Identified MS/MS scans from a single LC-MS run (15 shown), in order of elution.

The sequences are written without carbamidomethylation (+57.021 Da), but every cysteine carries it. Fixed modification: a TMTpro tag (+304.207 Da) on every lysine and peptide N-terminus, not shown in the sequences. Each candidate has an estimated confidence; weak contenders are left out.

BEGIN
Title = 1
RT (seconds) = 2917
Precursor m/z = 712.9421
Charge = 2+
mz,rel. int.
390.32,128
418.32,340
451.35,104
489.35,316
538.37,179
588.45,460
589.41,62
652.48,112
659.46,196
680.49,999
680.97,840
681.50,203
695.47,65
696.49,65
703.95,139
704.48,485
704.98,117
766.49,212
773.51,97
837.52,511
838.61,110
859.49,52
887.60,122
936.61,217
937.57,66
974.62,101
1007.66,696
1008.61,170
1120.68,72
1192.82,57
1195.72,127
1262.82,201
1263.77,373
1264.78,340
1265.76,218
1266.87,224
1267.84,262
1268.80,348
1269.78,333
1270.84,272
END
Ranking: {"IAVANNSK": "secure, 99%"}
Labelled peaks: {"a1": 390.32, "b1": 418.32, "y1": 451.35, "b2": 489.35, "y2": 538.37, "b3": 588.45, "b3+i": 589.41, "y3": 652.48, "b4": 659.46, "p-H2O(2+)": 703.95, "y4": 766.49, "b5": 773.51, "y5": 837.52, "y5+i": 838.61, "a6": 859.49, "b6": 887.60, "y6": 936.61, "y6+i": 937.57, "b7": 974.62, "y7": 1007.66, "y7+i": 1008.61}

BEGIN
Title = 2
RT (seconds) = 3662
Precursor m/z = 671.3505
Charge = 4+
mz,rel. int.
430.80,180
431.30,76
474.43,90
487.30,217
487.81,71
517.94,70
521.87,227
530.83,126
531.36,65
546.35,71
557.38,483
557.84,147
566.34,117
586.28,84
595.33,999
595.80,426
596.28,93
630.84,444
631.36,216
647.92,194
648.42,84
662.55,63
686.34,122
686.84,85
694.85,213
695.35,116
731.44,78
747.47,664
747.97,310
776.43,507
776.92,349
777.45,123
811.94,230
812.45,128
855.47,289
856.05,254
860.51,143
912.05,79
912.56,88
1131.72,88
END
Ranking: {"IQGQELSAYQAPSPPAHSGFHR": "probable, 90%"}
Labelled peaks: {"y14(3+)": 517.94, "b2": 546.35, "y11(2+)": 595.33, "y12(2+)": 630.84, "y13(2+)": 694.85, "b4": 731.44, "b11(2+)": 747.47, "y14(2+)": 776.43, "y15(2+)": 811.94, "y16(2+)": 855.47, "b5": 860.51, "y17(2+)": 912.05, "b8": 1131.72}

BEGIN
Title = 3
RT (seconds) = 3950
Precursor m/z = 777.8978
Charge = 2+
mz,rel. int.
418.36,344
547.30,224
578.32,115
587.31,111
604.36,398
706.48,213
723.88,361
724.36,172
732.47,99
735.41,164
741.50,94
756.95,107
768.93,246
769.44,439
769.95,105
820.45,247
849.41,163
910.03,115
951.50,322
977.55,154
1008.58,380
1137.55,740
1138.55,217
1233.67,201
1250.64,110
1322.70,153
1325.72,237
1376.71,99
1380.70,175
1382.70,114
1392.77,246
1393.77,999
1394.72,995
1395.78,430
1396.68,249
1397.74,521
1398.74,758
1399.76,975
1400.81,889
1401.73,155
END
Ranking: {"LCQNMGPGAFR": "secure, 99%"}
Labelled peaks: {"b1": 418.36, "y5": 547.30, "b2": 578.32, "y6-NH3": 587.31, "y6": 604.36, "b3": 706.48, "y7": 735.41, "p-H2O(2+)": 768.93, "b4": 820.45, "y8": 849.41, "b5": 951.50, "y9": 977.55, "b6": 1008.58, "y10": 1137.55, "y10+i": 1138.55, "b9": 1233.67, "b10": 1380.70}

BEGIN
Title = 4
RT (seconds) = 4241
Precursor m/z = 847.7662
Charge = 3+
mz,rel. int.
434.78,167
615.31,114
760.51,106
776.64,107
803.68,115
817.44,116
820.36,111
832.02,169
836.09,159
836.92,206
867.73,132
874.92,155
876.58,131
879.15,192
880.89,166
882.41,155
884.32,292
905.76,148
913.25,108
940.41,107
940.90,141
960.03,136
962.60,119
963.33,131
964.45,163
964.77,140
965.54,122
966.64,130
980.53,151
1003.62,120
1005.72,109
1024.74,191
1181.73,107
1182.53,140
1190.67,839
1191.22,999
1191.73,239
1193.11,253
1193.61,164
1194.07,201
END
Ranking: {"SIICTSCGEFVDKTCR": "probable, 90%"}
Labelled peaks: {"y4(2+)": 434.78, "y7(2+)": 615.31, "b4-H2O": 760.51, "y11(2+)": 832.02, "y12(2+)": 882.41, "y13(2+)": 962.60}

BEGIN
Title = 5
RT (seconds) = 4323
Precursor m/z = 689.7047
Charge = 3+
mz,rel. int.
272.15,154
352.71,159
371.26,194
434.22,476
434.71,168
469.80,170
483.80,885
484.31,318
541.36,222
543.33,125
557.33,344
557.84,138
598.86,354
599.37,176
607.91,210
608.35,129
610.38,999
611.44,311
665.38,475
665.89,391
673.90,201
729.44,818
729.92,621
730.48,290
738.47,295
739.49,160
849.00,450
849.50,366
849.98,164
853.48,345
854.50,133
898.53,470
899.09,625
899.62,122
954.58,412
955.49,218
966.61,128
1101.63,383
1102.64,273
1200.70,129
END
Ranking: {"VHYYVFTDQPAAVPR": "secure, 99%"}
Labelled peaks: {"y2": 272.15, "b3(2+)": 352.71, "y3": 371.26, "b4(2+)": 434.22, "b5(2+)": 483.80, "b2": 541.36, "b6(2+)": 557.33, "b7-H2O(2+)": 598.86, "b7(2+)": 607.91, "y6": 610.38, "y6+i": 611.44, "b8(2+)": 665.38, "b9(2+)": 729.44, "y7": 738.47, "y7+i": 739.49, "b12(2+)": 849.00, "y8": 853.48, "y8+i": 854.50, "b13(2+)": 898.53, "y9": 954.58, "y9+i": 955.49, "b5": 966.61, "y10": 1101.63, "y10+i": 1102.64, "y11": 1200.70}

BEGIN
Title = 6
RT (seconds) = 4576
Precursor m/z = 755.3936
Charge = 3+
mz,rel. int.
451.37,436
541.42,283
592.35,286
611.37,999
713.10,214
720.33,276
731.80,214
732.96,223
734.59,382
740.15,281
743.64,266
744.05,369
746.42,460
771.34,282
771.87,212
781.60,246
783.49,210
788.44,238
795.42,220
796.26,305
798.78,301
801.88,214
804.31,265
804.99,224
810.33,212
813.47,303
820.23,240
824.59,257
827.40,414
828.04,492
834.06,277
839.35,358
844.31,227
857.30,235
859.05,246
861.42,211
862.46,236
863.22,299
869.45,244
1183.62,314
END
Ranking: {"SYWQSQVNQDICK": "probable, 90%"}
Labelled peaks: {"y1": 451.37, "y6(2+)": 541.42, "b7(2+)": 592.35, "y2": 611.37, "b10(2+)": 771.34, "b11(2+)": 827.40, "y4": 839.35, "b4": 869.45, "b7": 1183.62}

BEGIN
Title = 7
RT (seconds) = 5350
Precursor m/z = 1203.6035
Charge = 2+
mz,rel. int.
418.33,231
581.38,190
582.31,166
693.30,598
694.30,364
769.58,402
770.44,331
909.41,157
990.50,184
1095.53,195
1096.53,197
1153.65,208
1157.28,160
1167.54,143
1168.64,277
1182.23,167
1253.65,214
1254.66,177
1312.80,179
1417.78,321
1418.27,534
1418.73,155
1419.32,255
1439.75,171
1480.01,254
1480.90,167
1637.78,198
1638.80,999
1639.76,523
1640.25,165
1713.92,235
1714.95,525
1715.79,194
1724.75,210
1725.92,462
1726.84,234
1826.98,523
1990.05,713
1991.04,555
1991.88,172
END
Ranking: {"IYTSPTWSASVTDSSWSAR": "secure, 99%"}
Labelled peaks: {"b1": 418.33, "b2": 581.38, "y6": 693.30, "b4": 769.58, "y8": 909.41, "y9-H2O": 990.50, "y10": 1095.53, "b7": 1153.65, "y12": 1253.65, "y12+i": 1254.66, "y13": 1439.75, "y15": 1637.78, "b13": 1713.92, "y16": 1724.75}

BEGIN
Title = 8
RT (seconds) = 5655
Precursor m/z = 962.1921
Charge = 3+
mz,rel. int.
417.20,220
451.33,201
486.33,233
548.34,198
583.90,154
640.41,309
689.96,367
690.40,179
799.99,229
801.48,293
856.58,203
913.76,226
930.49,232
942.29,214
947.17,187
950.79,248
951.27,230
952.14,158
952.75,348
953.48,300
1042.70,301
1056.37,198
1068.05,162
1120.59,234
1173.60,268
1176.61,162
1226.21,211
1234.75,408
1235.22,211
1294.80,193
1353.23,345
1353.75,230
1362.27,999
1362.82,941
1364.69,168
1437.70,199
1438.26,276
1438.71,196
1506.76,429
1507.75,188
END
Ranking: {"EVSNKIVGYLNEEGVLDQNR": "secure, 99%"}
Labelled peaks: {"y3": 417.20, "b5(2+)": 583.90, "b6(2+)": 640.41, "b7(2+)": 689.96, "b9(2+)": 799.99, "y7": 801.48, "b10(2+)": 856.58, "b11(2+)": 913.76, "y8": 930.49, "b13(2+)": 1042.70, "b15(2+)": 1120.59, "y10": 1173.60, "y18(2+)": 1176.61, "b17(2+)": 1234.75, "y13": 1506.76, "y13+i": 1507.75}

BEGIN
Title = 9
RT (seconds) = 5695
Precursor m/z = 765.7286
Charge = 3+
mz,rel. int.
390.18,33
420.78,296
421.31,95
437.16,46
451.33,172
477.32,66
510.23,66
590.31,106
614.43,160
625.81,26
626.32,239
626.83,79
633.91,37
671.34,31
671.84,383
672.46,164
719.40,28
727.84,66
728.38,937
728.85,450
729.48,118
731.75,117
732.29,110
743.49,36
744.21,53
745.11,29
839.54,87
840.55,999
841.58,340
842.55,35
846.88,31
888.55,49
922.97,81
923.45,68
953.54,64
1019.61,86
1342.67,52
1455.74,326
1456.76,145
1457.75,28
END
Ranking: {"GDSGGPLMCYLPEYK": "secure, 99%"}
Labelled peaks: {"y4(2+)": 420.78, "y1": 451.33, "b2": 477.32, "b8(2+)": 510.23, "b9(2+)": 590.31, "y2": 614.43, "b10(2+)": 671.84, "b11-H2O(2+)": 719.40, "b11(2+)": 728.38, "y3": 743.49, "y4": 840.55, "b7": 888.55, "b14(2+)": 922.97, "y5": 953.54, "b8": 1019.61, "b10": 1342.67, "b11": 1455.74, "b11+i": 1456.76}

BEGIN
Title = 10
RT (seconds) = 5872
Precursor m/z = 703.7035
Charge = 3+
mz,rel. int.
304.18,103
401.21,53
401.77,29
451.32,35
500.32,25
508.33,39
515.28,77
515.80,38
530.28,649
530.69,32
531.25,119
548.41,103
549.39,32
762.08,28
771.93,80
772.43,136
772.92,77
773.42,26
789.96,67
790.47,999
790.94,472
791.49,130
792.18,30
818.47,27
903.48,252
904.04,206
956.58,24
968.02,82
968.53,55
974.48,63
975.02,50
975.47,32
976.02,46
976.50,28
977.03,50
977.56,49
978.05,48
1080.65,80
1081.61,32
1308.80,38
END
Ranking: {"TLWLFDIDRDPEER": "probable, 90%"}
Labelled peaks: {"y2": 304.18, "y6(2+)": 401.21, "y8(2+)": 515.28, "y4": 530.28, "b10(2+)": 790.47, "b4": 818.47, "b12(2+)": 903.48, "b13(2+)": 968.02, "b6": 1080.65, "b6+i": 1081.61, "b8": 1308.80}

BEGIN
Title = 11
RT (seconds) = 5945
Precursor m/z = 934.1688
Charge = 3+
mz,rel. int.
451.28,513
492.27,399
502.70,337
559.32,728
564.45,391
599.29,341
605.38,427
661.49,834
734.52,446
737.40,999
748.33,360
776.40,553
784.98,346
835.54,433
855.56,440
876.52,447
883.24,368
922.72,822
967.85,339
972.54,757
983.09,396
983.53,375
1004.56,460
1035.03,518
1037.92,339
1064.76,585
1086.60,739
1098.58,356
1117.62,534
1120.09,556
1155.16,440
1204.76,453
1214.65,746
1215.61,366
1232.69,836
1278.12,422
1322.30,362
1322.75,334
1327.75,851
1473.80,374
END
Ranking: {"DLQSQQLDQILQNHTEIVFAR": "secure, 99%"}
Labelled peaks: {"y4": 492.27, "y5": 605.38, "b3": 661.49, "y6": 734.52, "b10(2+)": 737.40, "y13(2+)": 784.98, "y7": 835.54, "b5": 876.52, "y8": 972.54, "b14(2+)": 983.53, "b6": 1004.56, "y9": 1086.60, "b16(2+)": 1098.58, "b7": 1117.62, "b17(2+)": 1155.16, "b18(2+)": 1204.76, "y10": 1214.65, "y10+i": 1215.61, "b8": 1232.69, "b19(2+)": 1278.12, "y11": 1327.75, "b10": 1473.80}

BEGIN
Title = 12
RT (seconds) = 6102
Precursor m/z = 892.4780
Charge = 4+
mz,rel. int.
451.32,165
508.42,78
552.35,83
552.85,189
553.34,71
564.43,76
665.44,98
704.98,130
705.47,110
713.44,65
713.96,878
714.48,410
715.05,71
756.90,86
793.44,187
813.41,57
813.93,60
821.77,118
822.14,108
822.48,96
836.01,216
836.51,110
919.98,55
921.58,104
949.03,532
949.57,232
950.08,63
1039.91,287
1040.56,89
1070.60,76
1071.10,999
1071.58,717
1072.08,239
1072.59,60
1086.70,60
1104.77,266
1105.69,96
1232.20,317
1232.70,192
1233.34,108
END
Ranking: {"ACPSHQPDISSGLELPFPPGAPTLDNIK": "probable, 90%"}
Labelled peaks: {"y1": 451.32, "a2": 508.42, "y7(2+)": 552.85, "y2": 564.43, "y10(2+)": 665.44, "y11(2+)": 713.96, "y4": 793.44, "y13(2+)": 836.01, "b15(2+)": 949.03, "b17(2+)": 1071.10, "y7-H2O": 1086.70, "y7": 1104.77, "y7+i": 1105.69, "b21(2+)": 1232.20, "y9": 1232.70}

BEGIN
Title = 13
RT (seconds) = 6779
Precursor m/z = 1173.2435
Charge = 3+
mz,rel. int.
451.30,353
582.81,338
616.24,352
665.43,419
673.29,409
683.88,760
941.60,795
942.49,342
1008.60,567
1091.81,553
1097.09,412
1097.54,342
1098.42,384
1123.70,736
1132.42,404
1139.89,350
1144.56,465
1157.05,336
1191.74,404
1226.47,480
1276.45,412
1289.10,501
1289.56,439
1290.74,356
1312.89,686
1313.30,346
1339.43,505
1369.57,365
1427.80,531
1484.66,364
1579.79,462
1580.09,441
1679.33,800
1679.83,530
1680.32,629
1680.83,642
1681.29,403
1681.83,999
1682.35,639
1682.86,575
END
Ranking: {"RSTYLGDWYSVNWMEDSDVEDLTK": "probable, 90%"}
Labelled peaks: {"y1": 451.30, "y3": 665.43, "y6": 1008.60, "b15(2+)": 1097.09, "y7": 1123.70, "b20(2+)": 1369.57}

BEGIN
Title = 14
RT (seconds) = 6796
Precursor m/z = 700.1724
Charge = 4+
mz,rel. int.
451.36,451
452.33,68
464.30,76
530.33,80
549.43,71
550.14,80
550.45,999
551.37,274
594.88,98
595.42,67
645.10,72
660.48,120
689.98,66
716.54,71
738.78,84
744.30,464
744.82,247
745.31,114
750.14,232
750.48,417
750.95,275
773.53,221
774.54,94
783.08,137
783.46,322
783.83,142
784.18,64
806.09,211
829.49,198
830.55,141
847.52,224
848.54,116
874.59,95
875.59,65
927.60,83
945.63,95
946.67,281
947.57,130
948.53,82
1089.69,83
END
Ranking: {"EILITAGGENVPPIPVETLVK": "probable, 90%"}
Labelled peaks: {"y1": 451.36, "y1+i": 452.33, "b8(2+) or b2-NH3": 530.33, "y2": 550.45, "y2+i": 551.37, "b3": 660.48, "y10-H2O(2+)": 689.98, "b12(2+)": 750.14, "b4": 773.53, "b4+i": 774.54, "b5": 874.59, "b6": 945.63, "y7": 1089.69}

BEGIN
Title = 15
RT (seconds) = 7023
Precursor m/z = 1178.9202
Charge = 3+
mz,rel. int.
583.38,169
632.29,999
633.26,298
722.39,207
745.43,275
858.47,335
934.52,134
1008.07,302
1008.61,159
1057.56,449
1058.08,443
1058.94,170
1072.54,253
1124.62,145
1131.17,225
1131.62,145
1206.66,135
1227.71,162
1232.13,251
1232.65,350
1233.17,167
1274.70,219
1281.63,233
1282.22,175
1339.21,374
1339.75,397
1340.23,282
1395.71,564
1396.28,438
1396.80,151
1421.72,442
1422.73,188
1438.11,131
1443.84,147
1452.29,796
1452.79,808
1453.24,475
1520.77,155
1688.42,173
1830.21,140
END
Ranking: {"EALKDYDYTCFVFSDVDLIPMNDR": "probable, 90%"}
Labelled peaks: {"b5(2+)": 583.38, "y5": 632.29, "y5+i": 633.26, "b7(2+)": 722.39, "y6": 745.43, "y7": 858.47, "b10(2+)": 934.52, "b11(2+)": 1008.07, "b12(2+)": 1057.56, "y9": 1072.54, "b13(2+)": 1131.17, "b15(2+)": 1232.13, "y11": 1274.70, "b16(2+)": 1281.63, "b17(2+)": 1339.21, "b18(2+)": 1395.71, "y12": 1421.72, "y12+i": 1422.73, "b7": 1443.84, "b19(2+)": 1452.29, "y13": 1520.77}

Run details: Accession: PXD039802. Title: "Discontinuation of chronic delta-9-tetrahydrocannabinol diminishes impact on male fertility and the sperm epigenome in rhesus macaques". The sample was taken from Macaca mulatta. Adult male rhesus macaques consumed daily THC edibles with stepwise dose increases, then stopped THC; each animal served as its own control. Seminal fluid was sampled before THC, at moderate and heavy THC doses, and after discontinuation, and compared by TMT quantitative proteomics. Seminal fluid proteins digested on S-Trap micro with trypsin, labelled with TMTpro 18-plex in two plexes with pooled references; 2D reversed-phase fractionation (20 fractions), 140-min LC, Orbitrap Fusion SPS-MS3. Conditions of this sample: run type: fraction series; material: seminal fluid; mixed conditions: pre-THC, moderate THC, heavy THC and post-discontinuation samples plus pooled reference. The sample was digested using trypsin. Source instrument: Orbitrap Fusion. Fragment tolerance: 0.5 m/z.